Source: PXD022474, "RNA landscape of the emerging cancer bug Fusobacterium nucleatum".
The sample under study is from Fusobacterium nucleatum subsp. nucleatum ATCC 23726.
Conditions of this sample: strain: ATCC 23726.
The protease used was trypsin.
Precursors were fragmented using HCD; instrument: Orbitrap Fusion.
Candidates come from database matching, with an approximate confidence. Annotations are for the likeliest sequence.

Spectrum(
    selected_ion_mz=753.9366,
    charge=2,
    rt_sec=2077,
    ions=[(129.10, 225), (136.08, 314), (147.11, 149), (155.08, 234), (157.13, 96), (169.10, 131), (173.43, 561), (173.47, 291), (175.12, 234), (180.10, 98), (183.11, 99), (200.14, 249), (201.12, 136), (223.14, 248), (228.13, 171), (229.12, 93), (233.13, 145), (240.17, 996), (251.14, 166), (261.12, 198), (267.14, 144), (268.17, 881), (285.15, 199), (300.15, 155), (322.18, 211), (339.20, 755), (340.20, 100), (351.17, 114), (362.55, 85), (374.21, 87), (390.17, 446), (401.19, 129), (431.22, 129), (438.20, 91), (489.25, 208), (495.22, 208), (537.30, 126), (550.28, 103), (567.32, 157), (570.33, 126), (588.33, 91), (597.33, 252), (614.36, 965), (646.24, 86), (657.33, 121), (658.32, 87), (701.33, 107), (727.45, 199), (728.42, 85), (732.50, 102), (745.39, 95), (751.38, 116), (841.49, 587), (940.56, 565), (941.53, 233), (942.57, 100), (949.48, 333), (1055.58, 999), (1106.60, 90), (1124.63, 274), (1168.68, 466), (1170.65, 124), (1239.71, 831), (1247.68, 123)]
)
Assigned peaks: y1 at 175.12, y5 at 614.36, y6 at 727.45, y7 at 841.49, y8 at 940.56, y9 at 1055.58, y10 at 1168.68, y11 at 1239.71, b1 at 155.08, b2 at 268.17, b3 at 339.20, b5 at 567.32, y5-NH3 at 597.33, b2-NH3 at 251.14, b3-NH3 at 322.18, a2 at 240.17, NI-CO internal at 200.14, ID-CO internal at 201.12, NI internal at 228.13, ID internal at 229.12, AID internal at 300.15
Match: (+26)-QLAIDVNIPQTLR [90%]
Modifications: an acetaldehyde adduct on the N-terminus
Monoisotopic mass: 1505.8566 Da
Protein match: Lactaldehyde reductase domain protein (dhaT, D5RDY5)
Residues: 93-105
Species: Fusobacterium nucleatum
Observed mass: 1505.859 Da
Order not fixed by the main ion series: P9-L12